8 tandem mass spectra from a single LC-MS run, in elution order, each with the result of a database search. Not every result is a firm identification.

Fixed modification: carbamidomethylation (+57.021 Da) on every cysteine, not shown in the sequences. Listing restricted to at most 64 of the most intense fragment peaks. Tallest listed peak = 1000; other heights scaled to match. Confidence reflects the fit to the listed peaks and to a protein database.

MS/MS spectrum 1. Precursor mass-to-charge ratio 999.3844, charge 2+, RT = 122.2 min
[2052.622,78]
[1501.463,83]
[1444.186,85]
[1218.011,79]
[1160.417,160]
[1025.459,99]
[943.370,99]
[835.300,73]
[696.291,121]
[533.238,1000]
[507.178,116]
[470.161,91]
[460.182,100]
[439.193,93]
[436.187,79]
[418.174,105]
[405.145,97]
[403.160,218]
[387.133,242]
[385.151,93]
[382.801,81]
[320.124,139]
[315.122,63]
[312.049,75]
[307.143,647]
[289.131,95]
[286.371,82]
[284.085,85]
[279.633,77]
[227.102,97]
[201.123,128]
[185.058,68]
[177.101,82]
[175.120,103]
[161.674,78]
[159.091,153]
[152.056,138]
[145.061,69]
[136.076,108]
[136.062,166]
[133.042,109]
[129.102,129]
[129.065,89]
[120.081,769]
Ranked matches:
#1 GQN(+0.98)GFFWGCSCYPECK | leaning
#2 GQ(+0.98)NGFFWGCSCYPECK | doubtful
Observed mass: 1996.754 Da
Marked peaks, taking the likeliest candidate:
[2052.622,78] (none)
[1501.463,83] (none)
[1444.186,85] (none)
[1218.011,79] (none)
[1160.417,160] (y9)
[1025.459,99] (none)
[943.370,99] (y7)
[835.300,73] (none)
[696.291,121] (none)
[533.238,1000] (y4)
[507.178,116] (none)
[470.161,91] (none)
[460.182,100] (none)
[439.193,93] (none)
[436.187,79] (y3)
[418.174,105] (y3-H2O)
[405.145,97] (none)
[403.160,218] (none)
[387.133,242] (int(PEC))
[385.151,93] (none)
[382.801,81] (none)
[320.124,139] (int(N(+0.98)GF))
[315.122,63] (none)
[312.049,75] (none)
[307.143,647] (y2)
[289.131,95] (y2-H2O)
[286.371,82] (none)
[284.085,85] (b3-NH3)
[279.633,77] (none)
[227.102,97] (int(PE))
[201.123,128] (none)
[185.058,68] (none)
[177.101,82] (none)
[175.120,103] (none)
[161.674,78] (none)
[159.091,153] (immonium W)
[152.056,138] (none)
[145.061,69] (none)
[136.076,108] (immonium Y)
[136.062,166] (none)
[133.042,109] (immonium C(cam))
[129.102,129] (y1-H2O)
[129.065,89] (none)
[120.081,769] (immonium F)

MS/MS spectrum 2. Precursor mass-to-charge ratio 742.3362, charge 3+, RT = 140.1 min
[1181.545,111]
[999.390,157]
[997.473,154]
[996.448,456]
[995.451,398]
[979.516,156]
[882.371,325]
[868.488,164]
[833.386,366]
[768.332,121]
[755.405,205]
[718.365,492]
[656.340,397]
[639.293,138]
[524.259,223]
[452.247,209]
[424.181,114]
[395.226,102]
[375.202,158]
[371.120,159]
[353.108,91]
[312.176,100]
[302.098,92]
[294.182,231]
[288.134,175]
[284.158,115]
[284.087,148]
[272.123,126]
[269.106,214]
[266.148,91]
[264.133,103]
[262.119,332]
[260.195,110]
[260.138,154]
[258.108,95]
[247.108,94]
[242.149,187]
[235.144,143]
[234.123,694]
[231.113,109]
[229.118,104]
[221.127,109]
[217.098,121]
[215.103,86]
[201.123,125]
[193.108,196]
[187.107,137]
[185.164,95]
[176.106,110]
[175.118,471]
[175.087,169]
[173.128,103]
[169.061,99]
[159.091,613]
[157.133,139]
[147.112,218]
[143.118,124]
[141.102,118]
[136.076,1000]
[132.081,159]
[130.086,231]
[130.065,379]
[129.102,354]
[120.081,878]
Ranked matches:
#1 NFIQYVEDGYYN(+0.98)GTTFHR | tentative
Observed mass: 2223.987 Da
Marked peaks:
[1181.545,111] (none)
[999.390,157] (none)
[997.473,154] (none)
[996.448,456] (y8)
[995.451,398] (none)
[979.516,156] (none)
[882.371,325] (none)
[868.488,164] (none)
[833.386,366] (y7)
[768.332,121] (none)
[755.405,205] (none)
[718.365,492] (y6)
[656.340,397] (none)
[639.293,138] (none)
[524.259,223] (none)
[452.247,209] (none)
[424.181,114] (none)
[395.226,102] (none)
[375.202,158] (b3)
[371.120,159] (none)
[353.108,91] (none)
[312.176,100] (y2)
[302.098,92] (int(EDG))
[294.182,231] (none)
[288.134,175] (none)
[284.158,115] (none)
[284.087,148] (int(EDG-H2O))
[272.123,126] (none)
[269.106,214] (none)
[266.148,91] (none)
[264.133,103] (none)
[262.119,332] (b2)
[260.195,110] (none)
[260.138,154] (none)
[258.108,95] (none)
[247.108,94] (none)
[242.149,187] (none)
[235.144,143] (none)
[234.123,694] (a2)
[231.113,109] (none)
[229.118,104] (none)
[221.127,109] (none)
[217.098,121] (none)
[215.103,86] (none)
[201.123,125] (none)
[193.108,196] (none)
[187.107,137] (none)
[185.164,95] (none)
[176.106,110] (none)
[175.118,471] (y1)
[175.087,169] (none)
[173.128,103] (none)
[169.061,99] (none)
[159.091,613] (none)
[157.133,139] (none)
[147.112,218] (none)
[143.118,124] (none)
[141.102,118] (none)
[136.076,1000] (immonium Y)
[132.081,159] (none)
[130.086,231] (none)
[130.065,379] (none)
[129.102,354] (none)
[120.081,878] (immonium F)

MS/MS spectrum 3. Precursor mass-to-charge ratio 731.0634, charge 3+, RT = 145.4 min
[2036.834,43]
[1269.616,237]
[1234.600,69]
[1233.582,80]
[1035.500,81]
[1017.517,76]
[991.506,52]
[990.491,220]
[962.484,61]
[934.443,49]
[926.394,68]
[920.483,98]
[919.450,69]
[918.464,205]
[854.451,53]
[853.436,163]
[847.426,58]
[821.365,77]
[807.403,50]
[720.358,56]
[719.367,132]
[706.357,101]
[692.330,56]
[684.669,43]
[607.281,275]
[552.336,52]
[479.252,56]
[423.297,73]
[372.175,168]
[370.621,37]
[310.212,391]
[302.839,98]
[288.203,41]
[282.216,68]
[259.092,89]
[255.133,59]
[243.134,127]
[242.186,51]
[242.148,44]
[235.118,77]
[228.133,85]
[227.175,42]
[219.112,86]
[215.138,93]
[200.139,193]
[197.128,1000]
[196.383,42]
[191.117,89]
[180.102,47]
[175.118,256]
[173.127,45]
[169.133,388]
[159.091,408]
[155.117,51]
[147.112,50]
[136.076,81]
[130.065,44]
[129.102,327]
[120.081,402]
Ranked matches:
#1 (+26.02)-LGLLEEIKPHDLTVPYGDR | fairly confident
Error: -0.0 ppm
Cleavages seen: 11 of 18
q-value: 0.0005
Observed mass: 2190.168 Da
Marked peaks:
[2036.834,43] (none)
[1269.616,237] (y11)
[1234.600,69] (none)
[1233.582,80] (none)
[1035.500,81] (y9)
[1017.517,76] (none)
[991.506,52] (none)
[990.491,220] (none)
[962.484,61] (none)
[934.443,49] (none)
[926.394,68] (none)
[920.483,98] (y8)
[919.450,69] (none)
[918.464,205] (none)
[854.451,53] (none)
[853.436,163] (none)
[847.426,58] (none)
[821.365,77] (none)
[807.403,50] (y7)
[720.358,56] (none)
[719.367,132] (none)
[706.357,101] (y6)
[692.330,56] (none)
[684.669,43] (none)
[607.281,275] (y5)
[552.336,52] (b5)
[479.252,56] (none)
[423.297,73] (b4)
[372.175,168] (int(LEE))
[370.621,37] (none)
[310.212,391] (b3)
[302.839,98] (none)
[288.203,41] (none)
[282.216,68] (a3)
[259.092,89] (int(EE))
[255.133,59] (none)
[243.134,127] (int(LE))
[242.186,51] (int(IK))
[242.148,44] (none)
[235.118,77] (int(PH))
[228.133,85] (none)
[227.175,42] (int(LL))
[219.112,86] (none)
[215.138,93] (int(LT))
[200.139,193] (none)
[197.128,1000] (b2)
[196.383,42] (none)
[191.117,89] (none)
[180.102,47] (none)
[175.118,256] (y1)
[173.127,45] (none)
[169.133,388] (a2)
[159.091,408] (none)
[155.117,51] (none)
[147.112,50] (none)
[136.076,81] (immonium Y)
[130.065,44] (none)
[129.102,327] (none)
[120.081,402] (none)

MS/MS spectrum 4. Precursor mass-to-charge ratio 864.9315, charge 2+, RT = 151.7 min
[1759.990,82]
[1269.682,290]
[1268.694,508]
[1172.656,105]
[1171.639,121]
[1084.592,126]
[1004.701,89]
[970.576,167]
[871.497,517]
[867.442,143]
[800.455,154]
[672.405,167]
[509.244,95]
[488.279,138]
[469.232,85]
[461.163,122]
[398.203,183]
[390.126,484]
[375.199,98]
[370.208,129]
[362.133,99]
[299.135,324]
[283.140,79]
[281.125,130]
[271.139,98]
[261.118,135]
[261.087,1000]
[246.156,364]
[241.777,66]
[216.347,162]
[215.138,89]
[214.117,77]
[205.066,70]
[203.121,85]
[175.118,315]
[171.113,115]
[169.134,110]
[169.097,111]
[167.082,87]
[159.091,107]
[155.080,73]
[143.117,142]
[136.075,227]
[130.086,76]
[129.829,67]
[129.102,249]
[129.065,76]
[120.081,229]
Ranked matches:
#1 YN(-17.03)EAPSNVAQAIIEAR | leaning
Observed mass: 1727.848 Da
Marked peaks:
[1759.990,82] (none)
[1269.682,290] (none)
[1268.694,508] (y12)
[1172.656,105] (none)
[1171.639,121] (y11)
[1084.592,126] (y10)
[1004.701,89] (none)
[970.576,167] (y9)
[871.497,517] (y8)
[867.442,143] (none)
[800.455,154] (y7)
[672.405,167] (y6)
[509.244,95] (none)
[488.279,138] (y4)
[469.232,85] (none)
[461.163,122] (b4)
[398.203,183] (int(PSNV))
[390.126,484] (b3)
[375.199,98] (y3)
[370.208,129] (int(VAQA))
[362.133,99] (a3)
[299.135,324] (int(PSN))
[283.140,79] (none)
[281.125,130] (int(PSN-H2O))
[271.139,98] (int(AQA))
[261.118,135] (none)
[261.087,1000] (b2)
[246.156,364] (y2)
[241.777,66] (none)
[216.347,162] (none)
[215.138,89] (none)
[214.117,77] (int(NV))
[205.066,70] (none)
[203.121,85] (none)
[175.118,315] (y1)
[171.113,115] (int(VA))
[169.134,110] (none)
[169.097,111] (int(AP))
[167.082,87] (none)
[159.091,107] (none)
[155.080,73] (none)
[143.117,142] (int(VA-CO))
[136.075,227] (immonium Y)
[130.086,76] (none)
[129.829,67] (none)
[129.102,249] (none)
[129.065,76] (none)
[120.081,229] (none)

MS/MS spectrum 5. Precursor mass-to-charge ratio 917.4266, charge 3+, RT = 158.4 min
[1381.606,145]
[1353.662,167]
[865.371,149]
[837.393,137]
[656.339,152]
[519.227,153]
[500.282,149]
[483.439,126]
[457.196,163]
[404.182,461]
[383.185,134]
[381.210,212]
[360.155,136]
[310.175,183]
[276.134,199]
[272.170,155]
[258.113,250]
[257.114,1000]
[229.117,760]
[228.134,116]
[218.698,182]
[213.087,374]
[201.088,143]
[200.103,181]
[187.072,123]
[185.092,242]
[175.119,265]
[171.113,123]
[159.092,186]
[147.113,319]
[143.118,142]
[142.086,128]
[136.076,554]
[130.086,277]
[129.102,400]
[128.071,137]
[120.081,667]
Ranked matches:
#1 (+26.02)-TEFLFMDRDSLPTEEEQFQAYK | tentative
Observed mass: 2749.258 Da
Marked peaks:
[1381.606,145] (none)
[1353.662,167] (none)
[865.371,149] (none)
[837.393,137] (none)
[656.339,152] (y5)
[519.227,153] (none)
[500.282,149] (none)
[483.439,126] (none)
[457.196,163] (int(PTEE))
[404.182,461] (b3)
[383.185,134] (none)
[381.210,212] (y3)
[360.155,136] (none)
[310.175,183] (y2)
[276.134,199] (int(QF))
[272.170,155] (none)
[258.113,250] (none)
[257.114,1000] (b2)
[229.117,760] (a2)
[228.134,116] (none)
[218.698,182] (none)
[213.087,374] (none)
[201.088,143] (none)
[200.103,181] (int(QA))
[187.072,123] (none)
[185.092,242] (none)
[175.119,265] (none)
[171.113,123] (none)
[159.092,186] (none)
[147.113,319] (y1)
[143.118,142] (none)
[142.086,128] (none)
[136.076,554] (immonium Y)
[130.086,277] (y1-NH3)
[129.102,400] (y1-H2O)
[128.071,137] (b1)
[120.081,667] (immonium F)

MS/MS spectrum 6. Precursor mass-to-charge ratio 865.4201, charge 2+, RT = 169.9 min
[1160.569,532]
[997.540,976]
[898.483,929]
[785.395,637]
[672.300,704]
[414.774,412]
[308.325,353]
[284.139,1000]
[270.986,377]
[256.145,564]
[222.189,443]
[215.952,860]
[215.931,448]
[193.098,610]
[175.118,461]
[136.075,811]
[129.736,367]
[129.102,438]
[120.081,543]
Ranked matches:
#1 N(+0.98)GNPWYVLIYGNYR | leaning
#2 NGN(+0.98)PWYVLIYGNYR | doubtful
Observed mass: 1728.826 Da
Marked peaks, taking the likeliest candidate:
[1160.569,532] (none)
[997.540,976] (y8)
[898.483,929] (y7)
[785.395,637] (y6)
[672.300,704] (y5)
[414.774,412] (none)
[308.325,353] (none)
[284.139,1000] (none)
[270.986,377] (none)
[256.145,564] (none)
[222.189,443] (none)
[215.952,860] (none)
[215.931,448] (none)
[193.098,610] (none)
[175.118,461] (y1)
[136.075,811] (immonium Y)
[129.736,367] (none)
[129.102,438] (none)
[120.081,543] (none)

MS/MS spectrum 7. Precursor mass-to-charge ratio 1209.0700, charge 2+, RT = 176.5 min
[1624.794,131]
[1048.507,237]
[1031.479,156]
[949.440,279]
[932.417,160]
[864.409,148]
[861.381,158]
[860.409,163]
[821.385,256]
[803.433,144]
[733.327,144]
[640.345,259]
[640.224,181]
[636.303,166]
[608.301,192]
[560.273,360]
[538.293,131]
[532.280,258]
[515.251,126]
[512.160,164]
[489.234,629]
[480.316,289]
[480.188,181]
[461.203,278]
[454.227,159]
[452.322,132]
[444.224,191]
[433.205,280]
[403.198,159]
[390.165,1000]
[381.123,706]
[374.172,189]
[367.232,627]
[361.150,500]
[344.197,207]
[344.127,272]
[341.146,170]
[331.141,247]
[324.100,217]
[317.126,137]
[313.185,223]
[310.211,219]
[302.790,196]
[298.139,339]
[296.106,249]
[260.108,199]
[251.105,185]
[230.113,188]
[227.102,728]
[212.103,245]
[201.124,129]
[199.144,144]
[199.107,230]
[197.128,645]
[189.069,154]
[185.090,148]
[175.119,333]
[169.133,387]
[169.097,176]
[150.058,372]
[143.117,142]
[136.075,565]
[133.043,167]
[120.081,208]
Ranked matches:
#1 APEYVFNAGVPVLGICYGMQTM | fairly confident
Error: -0.5 ppm
Cleavages seen: 9 of 21
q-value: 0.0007
Observed mass: 2416.125 Da
Marked peaks:
[1624.794,131] (none)
[1048.507,237] (b10)
[1031.479,156] (b10-NH3)
[949.440,279] (b9)
[932.417,160] (b9-NH3)
[864.409,148] (none)
[861.381,158] (none)
[860.409,163] (none)
[821.385,256] (b7)
[803.433,144] (none)
[733.327,144] (none)
[640.345,259] (int(PVLGIC))
[640.224,181] (none)
[636.303,166] (int(PEYVF))
[608.301,192] (none)
[560.273,360] (b5)
[538.293,131] (none)
[532.280,258] (a5)
[515.251,126] (none)
[512.160,164] (int(CYGM))
[489.234,629] (int(PEYV))
[480.316,289] (int(PVLGI))
[480.188,181] (int(YGMQ))
[461.203,278] (b4)
[454.227,159] (none)
[452.322,132] (none)
[444.224,191] (int(LGIC))
[433.205,280] (a4)
[403.198,159] (none)
[390.165,1000] (int(PEY))
[381.123,706] (int(CYG))
[374.172,189] (none)
[367.232,627] (int(PVLG))
[361.150,500] (y3-H2O)
[344.197,207] (none)
[344.127,272] (none)
[341.146,170] (none)
[331.141,247] (int(GIC))
[324.100,217] (none)
[317.126,137] (int(GMQ))
[313.185,223] (none)
[310.211,219] (int(PVL))
[302.790,196] (none)
[298.139,339] (b3)
[296.106,249] (none)
[260.108,199] (none)
[251.105,185] (y2)
[230.113,188] (none)
[227.102,728] (none)
[212.103,245] (none)
[201.124,129] (none)
[199.144,144] (none)
[199.107,230] (none)
[197.128,645] (none)
[189.069,154] (none)
[185.090,148] (none)
[175.119,333] (none)
[169.133,387] (none)
[169.097,176] (b2)
[150.058,372] (y1)
[143.117,142] (none)
[136.075,565] (immonium Y)
[133.043,167] (immonium C(cam))
[120.081,208] (immonium F)

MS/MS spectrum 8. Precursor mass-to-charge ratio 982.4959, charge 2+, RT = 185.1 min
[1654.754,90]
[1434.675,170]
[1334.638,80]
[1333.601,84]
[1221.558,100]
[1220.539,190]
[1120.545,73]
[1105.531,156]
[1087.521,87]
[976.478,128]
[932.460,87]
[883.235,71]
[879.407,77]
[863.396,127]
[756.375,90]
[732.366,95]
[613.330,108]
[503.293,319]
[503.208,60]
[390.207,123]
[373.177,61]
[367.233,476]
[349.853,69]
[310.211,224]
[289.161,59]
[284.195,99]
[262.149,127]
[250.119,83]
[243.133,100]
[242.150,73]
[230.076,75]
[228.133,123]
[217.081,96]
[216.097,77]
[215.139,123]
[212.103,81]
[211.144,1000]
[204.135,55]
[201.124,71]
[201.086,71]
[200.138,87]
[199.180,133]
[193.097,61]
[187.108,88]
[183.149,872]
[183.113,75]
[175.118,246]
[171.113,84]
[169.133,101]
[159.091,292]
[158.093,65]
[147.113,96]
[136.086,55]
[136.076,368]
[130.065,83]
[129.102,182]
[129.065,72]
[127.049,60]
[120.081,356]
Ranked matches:
#1 (+26.02)-LAVGYTLDELMNDITGGR | fairly confident
Error: +2.6 ppm
Cleavages seen: 13 of 17
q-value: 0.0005
Observed mass: 1962.977 Da
Marked peaks:
[1654.754,90] (y15)
[1434.675,170] (y13)
[1334.638,80] (none)
[1333.601,84] (none)
[1221.558,100] (none)
[1220.539,190] (y11)
[1120.545,73] (none)
[1105.531,156] (y10)
[1087.521,87] (y10-H2O)
[976.478,128] (y9)
[932.460,87] (none)
[883.235,71] (none)
[879.407,77] (none)
[863.396,127] (y8)
[756.375,90] (none)
[732.366,95] (y7)
[613.330,108] (b6-H2O)
[503.293,319] (y5)
[503.208,60] (none)
[390.207,123] (y4)
[373.177,61] (y4-NH3)
[367.233,476] (b4)
[349.853,69] (none)
[310.211,224] (b3)
[289.161,59] (y3)
[284.195,99] (none)
[262.149,127] (none)
[250.119,83] (none)
[243.133,100] (int(EL))
[242.150,73] (none)
[230.076,75] (int(ND))
[228.133,123] (int(AVG))
[217.081,96] (none)
[216.097,77] (int(TGG))
[215.139,123] (int(TL))
[212.103,81] (none)
[211.144,1000] (b2)
[204.135,55] (none)
[201.124,71] (none)
[201.086,71] (none)
[200.138,87] (none)
[199.180,133] (none)
[193.097,61] (none)
[187.108,88] (none)
[183.149,872] (a2)
[183.113,75] (none)
[175.118,246] (y1)
[171.113,84] (int(AV))
[169.133,101] (none)
[159.091,292] (none)
[158.093,65] (y1-NH3)
[147.113,96] (none)
[136.086,55] (none)
[136.076,368] (immonium Y)
[130.065,83] (none)
[129.102,182] (none)
[129.065,72] (none)
[127.049,60] (none)
[120.081,356] (none)

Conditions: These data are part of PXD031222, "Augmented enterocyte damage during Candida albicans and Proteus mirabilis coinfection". Species listed for the study: Candida albicans and Proteus mirabilis HI4320. Sample conditions: strain: HI4320; medium: KBM cell culture medium; treatment: none (unconditioned medium); time: 5 h. Digestion was done with trypsin. MS instrument: Q Exactive HF.